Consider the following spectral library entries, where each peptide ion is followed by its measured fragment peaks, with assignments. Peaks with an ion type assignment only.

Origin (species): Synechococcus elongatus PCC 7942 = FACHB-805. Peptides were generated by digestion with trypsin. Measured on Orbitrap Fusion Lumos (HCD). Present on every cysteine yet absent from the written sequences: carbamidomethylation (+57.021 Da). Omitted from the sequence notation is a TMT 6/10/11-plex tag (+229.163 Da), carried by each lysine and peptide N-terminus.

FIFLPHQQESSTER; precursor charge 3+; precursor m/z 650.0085
110.072 24 imm H
120.081 39 imm F
158.093 5 y1-NH3
175.119 33 y1
207.125 20 int PH-CO
230.171 18 intact tag
235.120 25 int PH
261.161 5 int IF
266.126 6 int HQ
349.245 6 a1
363.179 6 int PHQ
377.240 19 b1
462.329 6 a2
473.716 5 y8-H2O^2
490.324 51 b2
492.243 6 y4
492.798 7 b6^2
551.251 11 y9^2
556.828 5 b7^2
557.329 5 b7^2 isotope
579.275 19 y5
599.778 8 y10^2
609.398 8 a3
637.393 100 b3
644.336 5 parent-NH3^3
644.670 8 parent-NH3^3 isotope
708.318 18 y6
722.482 9 a4
750.477 77 b4
819.352 7 y7-NH3
836.377 31 y7
946.425 6 y8-H2O
947.411 13 y8-NH3
964.435 33 y8
1101.495 15 y9
1198.547 15 y10
Certainty: 99%

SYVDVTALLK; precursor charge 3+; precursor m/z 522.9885
136.076 16 imm Y
145.098 7 int TA-CO
173.092 8 int TA
230.171 63 intact tag
376.277 92 y1
480.267 23 b2
489.361 91 y2
579.335 23 b3
602.445 31 y3
673.482 19 y4
694.363 100 b4
793.431 23 b5
876.468 17 b6-H2O
894.479 11 b6
965.515 11 b7
Certainty: 99%

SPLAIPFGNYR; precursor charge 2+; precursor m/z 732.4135
136.076 13 imm Y
158.092 6 y1-NH3
175.119 29 y1
183.149 8 int PL-CO
211.144 11 int PL
230.171 100 intact tag
282.182 23 int PLA
289.208 47 a1
302.150 9 int PFG
317.203 76 b1
321.156 9 y2-NH3
338.183 7 y2
416.193 12 int PFGN
435.199 7 y3-NH3
499.345 9 a3
527.339 23 b3
570.381 12 a4
579.256 6 int PFGNY
598.377 71 b4
683.467 9 a5
711.461 53 b5
723.408 6 parent-H2O^2
723.907 7 parent-NH3^2
736.341 28 y6-NH3
753.368 63 y6
866.453 14 y7
937.490 18 y8
1050.574 8 y9
1147.626 77 y10
Certainty: 99%

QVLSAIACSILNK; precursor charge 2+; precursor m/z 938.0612
230.170 100 intact tag
330.234 15 a1
358.229 61 b1
376.276 30 y1
429.302 14 a2
457.297 45 b2
490.319 35 y2
570.381 27 b3
603.403 21 y3
657.413 26 b4
700.453 6 a5
728.450 30 b5
803.517 10 y5
841.534 27 b6
912.572 13 b7
929.547 12 parent-NH3^2
963.550 11 y6
1034.586 24 y7
1072.601 6 b8
1147.675 10 y8
1159.631 10 b9
1218.706 9 y9
1272.719 6 b10
1305.740 18 y10
1418.819 11 y11
1517.885 10 y12
Certainty: 99%

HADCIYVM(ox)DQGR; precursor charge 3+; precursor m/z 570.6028
110.071 24 imm H
133.043 33 imm C(cam)
136.076 100 imm Y
158.092 7 y1-NH3
175.119 22 y1
230.170 25 intact tag
232.141 7 y2
277.150 47 b3^2
343.168 60 y3-NH3
357.166 56 b4^2
360.199 41 y3
367.229 23 b1
438.267 11 b2
475.226 24 y4
553.293 64 b3
558.263 40 y5-CH4SO
622.261 29 y5
657.332 49 y6-CH4SO
685.329 20 a4
713.324 78 b4
721.330 22 y6
798.411 16 a5
820.395 55 y7-CH4SO
826.408 29 b5
884.393 20 y7
989.469 7 b6
Certainty: 99%

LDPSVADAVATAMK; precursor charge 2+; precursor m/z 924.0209
230.170 61 intact tag
315.259 14 a1
343.254 18 b1
376.276 18 y1
458.281 100 b2
507.316 13 y2
578.353 12 y3
642.368 8 b4
679.401 14 y4
713.437 5 a5
741.435 8 b5
750.438 15 y5
812.473 4 b6
849.507 7 y6
915.020 4 parent-H2O^2
915.517 6 parent-H2O^2 isotope
920.544 14 y7
927.499 16 b7
998.535 10 b8
1035.569 6 y8
1097.604 9 b9
1106.609 9 y9
1168.643 6 b10
1340.718 4 b12
1389.761 28 y12
1504.783 5 y13
1505.787 5 y13 isotope
Certainty: 99%